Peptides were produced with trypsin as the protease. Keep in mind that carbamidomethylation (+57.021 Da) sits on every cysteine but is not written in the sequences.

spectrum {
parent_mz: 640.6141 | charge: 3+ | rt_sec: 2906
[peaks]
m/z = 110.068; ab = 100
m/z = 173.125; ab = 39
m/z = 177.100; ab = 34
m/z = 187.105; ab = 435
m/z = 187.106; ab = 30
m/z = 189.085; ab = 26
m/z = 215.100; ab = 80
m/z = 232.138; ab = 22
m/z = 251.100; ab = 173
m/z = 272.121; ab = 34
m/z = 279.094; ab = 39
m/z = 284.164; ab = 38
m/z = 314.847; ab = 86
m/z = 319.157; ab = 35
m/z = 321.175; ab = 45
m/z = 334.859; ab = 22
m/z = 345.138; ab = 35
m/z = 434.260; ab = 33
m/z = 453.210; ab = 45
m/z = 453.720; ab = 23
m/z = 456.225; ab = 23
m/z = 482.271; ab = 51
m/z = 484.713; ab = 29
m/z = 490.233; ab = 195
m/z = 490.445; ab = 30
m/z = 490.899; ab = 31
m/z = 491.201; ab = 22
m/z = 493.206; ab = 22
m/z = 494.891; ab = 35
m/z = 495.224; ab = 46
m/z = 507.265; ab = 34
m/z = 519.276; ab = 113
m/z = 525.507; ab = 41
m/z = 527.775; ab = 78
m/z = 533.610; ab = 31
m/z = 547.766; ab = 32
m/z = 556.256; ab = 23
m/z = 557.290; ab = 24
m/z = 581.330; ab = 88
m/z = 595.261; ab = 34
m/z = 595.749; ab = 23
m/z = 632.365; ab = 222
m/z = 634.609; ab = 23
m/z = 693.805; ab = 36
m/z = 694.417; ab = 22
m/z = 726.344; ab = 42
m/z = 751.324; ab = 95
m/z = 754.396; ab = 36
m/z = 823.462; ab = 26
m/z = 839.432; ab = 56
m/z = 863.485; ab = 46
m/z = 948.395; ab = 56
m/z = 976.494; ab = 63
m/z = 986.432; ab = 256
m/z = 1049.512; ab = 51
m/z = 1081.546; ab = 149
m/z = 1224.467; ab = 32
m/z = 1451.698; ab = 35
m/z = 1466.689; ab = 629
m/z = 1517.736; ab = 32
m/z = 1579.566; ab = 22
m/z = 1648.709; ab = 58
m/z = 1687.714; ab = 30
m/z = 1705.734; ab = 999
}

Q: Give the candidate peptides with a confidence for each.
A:
1. DVGFDCSYHIDEPTHK, probability 99%

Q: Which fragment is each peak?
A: 187.106 -> a2 | 215.100 -> b2 | 272.121 -> b3 | 482.271 -> y4 | 495.224 -> int HIDE | 634.609 -> prec-H2O^3 | 693.805 -> y11^2 | 726.344 -> y6 | 751.324 -> y12^2 | 839.432 -> y7 | 976.494 -> y8 | 1648.709 -> y13 | 1687.714 -> y14-H2O | 1705.734 -> y14

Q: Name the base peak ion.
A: At m/z 1705.734 the ion is y14, which denotes the last 14 residues (GFDCSYHIDEPTHK), charge 1+.